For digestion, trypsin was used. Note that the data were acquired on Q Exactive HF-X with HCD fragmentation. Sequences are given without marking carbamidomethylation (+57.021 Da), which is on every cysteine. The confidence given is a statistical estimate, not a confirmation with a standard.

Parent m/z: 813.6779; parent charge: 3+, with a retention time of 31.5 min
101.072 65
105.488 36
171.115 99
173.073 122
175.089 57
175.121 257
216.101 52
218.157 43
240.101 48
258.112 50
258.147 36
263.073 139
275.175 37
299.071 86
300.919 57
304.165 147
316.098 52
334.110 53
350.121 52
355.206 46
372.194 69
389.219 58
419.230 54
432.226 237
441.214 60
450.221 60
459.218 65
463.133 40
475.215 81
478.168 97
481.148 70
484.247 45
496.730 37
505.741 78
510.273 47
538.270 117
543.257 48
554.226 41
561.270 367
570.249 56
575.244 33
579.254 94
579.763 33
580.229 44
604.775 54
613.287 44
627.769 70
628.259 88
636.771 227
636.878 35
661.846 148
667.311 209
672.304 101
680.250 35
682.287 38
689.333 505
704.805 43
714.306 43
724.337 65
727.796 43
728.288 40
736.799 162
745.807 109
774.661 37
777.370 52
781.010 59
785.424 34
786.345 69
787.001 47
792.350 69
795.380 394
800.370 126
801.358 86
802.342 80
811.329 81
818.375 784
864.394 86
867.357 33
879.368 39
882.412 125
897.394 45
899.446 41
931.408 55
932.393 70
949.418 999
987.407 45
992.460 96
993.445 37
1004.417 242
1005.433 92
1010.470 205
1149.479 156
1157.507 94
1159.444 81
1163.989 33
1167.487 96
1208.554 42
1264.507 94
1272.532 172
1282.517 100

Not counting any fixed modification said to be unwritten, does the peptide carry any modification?
Yep: oxidation on M11 and dioxidation on W13.

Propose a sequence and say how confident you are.
IGETHEGASQM[+15.9949]DW[+31.9898]MEQEQER
Chance of being right: 0.90
Other possibilities: none in contention

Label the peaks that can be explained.
imm Q 101.072
b2 171.115
y1 175.121
internal SQ 216.101
internal EQ-H2O 240.101
internal EQ 258.112
internal M[+15.9949]D 263.073
y2 304.165
internal DW[+31.9898] 334.110
internal W[+31.9898]M 350.121
y3 432.226
y7^2 475.215
internal SQM[+15.9949]D 478.168
internal M[+15.9949]DW[+31.9898] 481.148
b10-H2O^2 496.730
b10^2 505.741
a5 510.273
b5 538.270
y4-H2O 543.257
y4 561.270
b11-H2O^2 570.249
y8-H2O^2 575.244
b11^2 579.254
b12-H2O^2 627.769
b12-NH3^2 628.259
b12^2 636.771
b6 667.311
y5-NH3 672.304
y5 689.333
b7 724.337
b13-H2O^2 736.799
b13^2 745.807
b8-H2O 777.370
prec-CH4SO^3 792.350
b8 795.380
y6-H2O 800.370
b14^2 811.329
y6 818.375
b9-H2O 864.394
b9 882.412
y7-H2O 931.408
y7-NH3 932.393
y7 949.418
b10-H2O 992.460
b10-NH3 993.445
b10 1010.470
y8-H2O 1149.479
b11 1157.507
y8 1167.487
y9-H2O 1264.507
b12 1272.532
y9 1282.517